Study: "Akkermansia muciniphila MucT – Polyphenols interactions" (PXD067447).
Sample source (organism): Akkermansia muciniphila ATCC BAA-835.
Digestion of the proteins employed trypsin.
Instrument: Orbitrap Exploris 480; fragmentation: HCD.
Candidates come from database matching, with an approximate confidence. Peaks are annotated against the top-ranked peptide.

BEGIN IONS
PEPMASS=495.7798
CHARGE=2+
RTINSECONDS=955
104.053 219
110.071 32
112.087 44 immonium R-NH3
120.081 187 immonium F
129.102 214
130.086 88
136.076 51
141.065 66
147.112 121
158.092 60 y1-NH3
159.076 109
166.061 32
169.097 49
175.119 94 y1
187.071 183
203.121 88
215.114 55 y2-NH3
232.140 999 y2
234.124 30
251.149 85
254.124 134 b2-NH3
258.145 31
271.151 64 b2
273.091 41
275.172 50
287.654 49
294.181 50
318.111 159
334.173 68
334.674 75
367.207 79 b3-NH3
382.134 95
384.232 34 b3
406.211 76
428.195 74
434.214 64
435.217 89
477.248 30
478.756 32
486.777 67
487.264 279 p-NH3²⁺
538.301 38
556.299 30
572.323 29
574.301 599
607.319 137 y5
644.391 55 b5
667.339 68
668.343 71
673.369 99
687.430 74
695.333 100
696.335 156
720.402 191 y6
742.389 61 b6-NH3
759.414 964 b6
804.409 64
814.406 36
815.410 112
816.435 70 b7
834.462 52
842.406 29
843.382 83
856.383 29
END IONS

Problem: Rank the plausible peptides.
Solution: NRIIFDGR
P(correct): 0.99

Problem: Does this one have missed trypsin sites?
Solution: Missed after R2; count 1.

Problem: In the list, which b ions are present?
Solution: b2, b3, b5, b6 and b7.

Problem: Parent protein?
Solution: UDP-glucose 6-dehydrogenase (Amuc_1435, B2UKY4), residues 407 to 414.

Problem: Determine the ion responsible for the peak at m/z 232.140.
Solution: Identity of m/z 232.140: y2 - the last 2 residues (GR), charge 1+.